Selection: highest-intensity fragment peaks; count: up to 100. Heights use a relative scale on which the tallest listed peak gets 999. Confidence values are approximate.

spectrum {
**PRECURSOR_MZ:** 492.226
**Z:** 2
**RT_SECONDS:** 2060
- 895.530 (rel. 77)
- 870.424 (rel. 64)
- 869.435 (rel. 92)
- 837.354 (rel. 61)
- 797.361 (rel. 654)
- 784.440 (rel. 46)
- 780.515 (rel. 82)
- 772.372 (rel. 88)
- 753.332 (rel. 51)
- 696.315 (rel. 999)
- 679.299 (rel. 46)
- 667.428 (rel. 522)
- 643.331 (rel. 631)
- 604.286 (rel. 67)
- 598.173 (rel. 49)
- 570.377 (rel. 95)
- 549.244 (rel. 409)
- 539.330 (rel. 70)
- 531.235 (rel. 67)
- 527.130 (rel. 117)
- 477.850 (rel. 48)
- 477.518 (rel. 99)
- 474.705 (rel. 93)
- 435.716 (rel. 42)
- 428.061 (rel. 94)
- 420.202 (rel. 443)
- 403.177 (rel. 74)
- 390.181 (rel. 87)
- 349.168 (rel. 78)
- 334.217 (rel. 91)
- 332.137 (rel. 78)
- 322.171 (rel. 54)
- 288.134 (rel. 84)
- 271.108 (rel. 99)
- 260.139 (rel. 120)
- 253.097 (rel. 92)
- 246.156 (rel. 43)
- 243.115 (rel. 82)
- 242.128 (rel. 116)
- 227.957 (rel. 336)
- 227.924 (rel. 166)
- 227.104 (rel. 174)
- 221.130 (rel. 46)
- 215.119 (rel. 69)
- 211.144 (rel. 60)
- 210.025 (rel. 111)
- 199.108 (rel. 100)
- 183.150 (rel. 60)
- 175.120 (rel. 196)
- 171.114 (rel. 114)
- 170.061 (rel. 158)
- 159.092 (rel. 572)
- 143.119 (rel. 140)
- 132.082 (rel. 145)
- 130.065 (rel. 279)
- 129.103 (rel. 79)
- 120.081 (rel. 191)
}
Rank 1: WTFEAC(pam)R
P(correct): 0.75
Alternatives: none of these (0.25)
What each peak is:
  120.08 Imm-F
  159.09 Imm-W
  175.12 y1
  260.14 a2
  288.13 b2
  332.14 y2-NH3
  349.17 y2
  390.18 y6-H2O^2+
  403.18 y3-NH3
  420.20 y3
  531.24 y4-H2O
  549.24 y4
  696.32 y5
  797.36 y6

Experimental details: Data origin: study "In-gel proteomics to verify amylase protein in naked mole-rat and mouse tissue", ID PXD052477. The study covers Mus musculus and Heterocephalus glaber. Conditions of this sample: extract: in-gel tryptic digest. Cleavage enzyme: trypsin. Tandem mass spectra were obtained on Orbitrap Exploris 480 by means of HCD fragmentation.